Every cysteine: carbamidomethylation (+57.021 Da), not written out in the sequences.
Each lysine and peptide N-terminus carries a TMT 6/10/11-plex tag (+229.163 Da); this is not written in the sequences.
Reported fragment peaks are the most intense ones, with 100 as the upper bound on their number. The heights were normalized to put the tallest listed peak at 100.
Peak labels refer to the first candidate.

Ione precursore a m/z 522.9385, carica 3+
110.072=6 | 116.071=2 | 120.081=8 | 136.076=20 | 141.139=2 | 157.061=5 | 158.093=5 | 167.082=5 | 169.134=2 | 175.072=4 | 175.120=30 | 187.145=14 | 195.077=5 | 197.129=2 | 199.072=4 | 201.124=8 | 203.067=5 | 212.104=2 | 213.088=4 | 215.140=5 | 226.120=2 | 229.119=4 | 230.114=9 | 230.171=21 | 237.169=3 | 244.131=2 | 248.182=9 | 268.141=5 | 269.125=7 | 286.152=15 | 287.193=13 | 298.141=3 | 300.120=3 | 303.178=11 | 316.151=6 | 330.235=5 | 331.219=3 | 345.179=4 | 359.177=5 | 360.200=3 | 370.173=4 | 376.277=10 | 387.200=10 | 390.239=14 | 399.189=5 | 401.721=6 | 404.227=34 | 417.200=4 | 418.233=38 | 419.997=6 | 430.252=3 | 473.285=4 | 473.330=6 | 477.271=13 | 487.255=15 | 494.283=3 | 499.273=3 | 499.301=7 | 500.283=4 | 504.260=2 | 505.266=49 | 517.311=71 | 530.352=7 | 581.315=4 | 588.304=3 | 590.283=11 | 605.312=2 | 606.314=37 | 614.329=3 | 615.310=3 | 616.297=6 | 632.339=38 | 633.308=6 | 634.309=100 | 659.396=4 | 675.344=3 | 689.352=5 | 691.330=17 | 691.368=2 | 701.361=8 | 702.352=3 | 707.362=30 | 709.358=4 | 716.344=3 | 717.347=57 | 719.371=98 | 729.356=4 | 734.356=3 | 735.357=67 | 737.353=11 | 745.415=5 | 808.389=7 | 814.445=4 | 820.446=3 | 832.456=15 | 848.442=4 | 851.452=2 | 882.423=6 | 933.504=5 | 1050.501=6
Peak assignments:
158.093 y1-NH3
175.072 internal-SN(+0.98)-CO
175.120 y1
187.145 internal-TL-CO
197.129 internal-TL-H2O
201.124 internal-LS
203.067 internal-SN(+0.98)
212.104 internal-TQ-H2O
215.140 internal-TL
229.119 internal-N(+0.98)L
230.114 internal-TQ
230.171 whole tag
286.152 y2-NH3
287.193 b1
298.141 internal-LSN(+0.98)-H2O
303.178 y2
316.151 internal-LSN(+0.98)
387.200 y3-NH3
390.239 a2
404.227 y3
417.200 internal-TLSN(+0.98)
418.233 b2
477.271 a3
487.255 b3-H2O
499.301 y4-H2O
500.283 y4-NH3
505.266 b3
517.311 y4
606.314 a4
614.329 y5-H2O
615.310 y5-NH3
616.297 b4-H2O
632.339 y5
634.309 b4
701.361 y6-H2O
707.362 a5
717.347 b5-H2O
719.371 y6
735.357 b5
814.445 y7-H2O
820.446 a6
832.456 y7
848.442 b6
933.504 y8
1050.501 b8
First choice: GMSETLSN(+0.98)LTQR
Match confidence: 99%
Modifications: deamidation on N8 | Monoisotopic mass: 1565.7922 Da | Observed mass: 1565.794 Da | Order not fixed by the main ion series: none

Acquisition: The specimen is from Mus musculus.